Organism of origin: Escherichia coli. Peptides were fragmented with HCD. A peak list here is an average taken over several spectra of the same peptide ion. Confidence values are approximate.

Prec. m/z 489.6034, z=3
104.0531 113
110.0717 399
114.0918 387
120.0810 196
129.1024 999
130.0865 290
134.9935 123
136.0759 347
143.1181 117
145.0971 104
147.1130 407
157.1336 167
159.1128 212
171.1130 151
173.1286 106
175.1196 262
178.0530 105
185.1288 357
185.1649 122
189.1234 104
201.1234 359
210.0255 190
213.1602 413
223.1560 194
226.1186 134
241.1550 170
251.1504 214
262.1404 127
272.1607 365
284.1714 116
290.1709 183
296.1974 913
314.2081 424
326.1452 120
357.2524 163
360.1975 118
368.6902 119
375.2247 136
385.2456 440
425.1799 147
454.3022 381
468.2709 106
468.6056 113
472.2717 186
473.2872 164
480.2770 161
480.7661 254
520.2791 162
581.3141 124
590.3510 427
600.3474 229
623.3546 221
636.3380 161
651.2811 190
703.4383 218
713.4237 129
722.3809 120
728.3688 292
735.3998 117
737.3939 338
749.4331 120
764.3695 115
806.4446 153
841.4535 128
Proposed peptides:
* LKM(ox)M(ox)DLISKIDK (90%)
Calculated monoisotopic mass: 1465.7884 Da
Bonds covered: 7 of 11
Protein match: PTS system mannose-specific EIIAB component (manX, P69797)
Stretches of unproven order: L1-M3, M4-D5, S8-K9
Fragment annotation:
  104.0531 Imm-M
  129.1024 y1-H2O
  130.0865 y1-NH3
  147.1130 y1
  262.1404 y2
  326.1452 b5^2
  360.1975 y9^3
  375.2247 y3
  468.2709 precursor-CH4SO^3
  468.6056 precursor-CH4SO^3 iso1
  590.3510 y5
  651.2811 b5
  703.4383 y6
  764.3695 b6